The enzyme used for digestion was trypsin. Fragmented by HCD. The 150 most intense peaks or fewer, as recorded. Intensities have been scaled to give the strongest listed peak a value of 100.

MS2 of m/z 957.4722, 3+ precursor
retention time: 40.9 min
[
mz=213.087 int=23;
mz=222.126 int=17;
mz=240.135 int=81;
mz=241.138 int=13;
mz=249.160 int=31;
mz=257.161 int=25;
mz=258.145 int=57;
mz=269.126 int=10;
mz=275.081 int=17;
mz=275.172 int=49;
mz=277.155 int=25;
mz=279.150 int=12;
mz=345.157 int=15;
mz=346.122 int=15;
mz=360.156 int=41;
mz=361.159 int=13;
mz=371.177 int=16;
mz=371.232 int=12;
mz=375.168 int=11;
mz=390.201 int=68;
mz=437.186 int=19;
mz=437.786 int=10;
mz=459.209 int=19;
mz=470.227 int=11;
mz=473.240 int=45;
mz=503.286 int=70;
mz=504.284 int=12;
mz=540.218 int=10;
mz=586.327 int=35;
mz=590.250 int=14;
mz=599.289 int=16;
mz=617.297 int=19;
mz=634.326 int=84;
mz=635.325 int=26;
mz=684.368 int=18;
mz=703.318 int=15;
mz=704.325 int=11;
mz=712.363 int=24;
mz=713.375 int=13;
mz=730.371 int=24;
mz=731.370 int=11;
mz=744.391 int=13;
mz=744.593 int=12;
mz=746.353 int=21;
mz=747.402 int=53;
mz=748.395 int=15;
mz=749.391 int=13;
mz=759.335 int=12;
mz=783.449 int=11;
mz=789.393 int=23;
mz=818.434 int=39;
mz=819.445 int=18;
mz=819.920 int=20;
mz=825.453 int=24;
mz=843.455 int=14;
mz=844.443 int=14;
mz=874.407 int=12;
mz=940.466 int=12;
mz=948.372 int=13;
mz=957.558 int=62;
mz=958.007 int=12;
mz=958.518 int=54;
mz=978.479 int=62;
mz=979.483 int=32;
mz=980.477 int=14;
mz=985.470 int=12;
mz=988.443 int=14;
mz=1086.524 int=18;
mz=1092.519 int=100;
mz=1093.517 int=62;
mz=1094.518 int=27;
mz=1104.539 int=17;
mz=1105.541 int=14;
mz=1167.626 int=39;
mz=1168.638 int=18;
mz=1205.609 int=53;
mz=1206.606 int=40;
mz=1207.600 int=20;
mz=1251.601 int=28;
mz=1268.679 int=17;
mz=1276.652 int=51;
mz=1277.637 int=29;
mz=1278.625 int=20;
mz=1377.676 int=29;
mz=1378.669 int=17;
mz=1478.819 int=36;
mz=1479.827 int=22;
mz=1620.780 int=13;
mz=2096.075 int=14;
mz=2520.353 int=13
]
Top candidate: EKPDFILC[Carbamidomethyl]TFGGQTALNC[Carbamidomethyl]ALMLDQK (very strong, 99%)
Precursor error: +4.7 ppm | Bonds covered: 18 of 24 | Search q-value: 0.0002 | Precursor neutral mass: 2869.395 Da | Residues the ladder does not order: E1-K2, P3-D4, C8-T9, G11-Q13, Q24-K25
Fragment matches: 213.087 int(PD), 240.135 b(2)-18, 241.138 b(2)-18+i, 257.161 y(2)-18, 258.145 b(2), 275.081 int(NC[Carbamidomethyl]), 275.172 y(2), 345.157 int(C[Carbamidomethyl]AL), 360.156 int(PDF), 361.159 int(PDF)+i, 375.168 int(LC[Carbamidomethyl]T), 390.201 y(3), 470.227 b(4), 473.240 int(PDFI), 503.286 y(4), 504.284 y(4)+i, 586.327 int(PDFIL), 599.289 b(5)-18, 617.297 b(5), 634.326 y(5), 635.325 y(5)+i, 712.363 b(6)-18, 730.371 b(6), 731.370 b(6)+i, 746.353 int(PDFILC[Carbamidomethyl]), 747.402 y(6), 818.434 y(7), 819.445 y(7)+i, 825.453 b(7)-18, 843.455 b(7), 978.479 y(8), 979.483 y(8)+i, 980.477 y(8)+2i, 985.470 b(8)-18, 1086.524 b(9)-18, 1092.519 y(9), 1093.517 y(9)+i, 1094.518 y(9)+2i, 1104.539 b(9), 1105.541 b(9)+i, 1205.609 y(10), 1206.606 y(10)+i, 1207.600 y(10)+2i, 1251.601 b(10), 1276.652 y(11), 1377.676 y(12), 1378.669 y(12)+i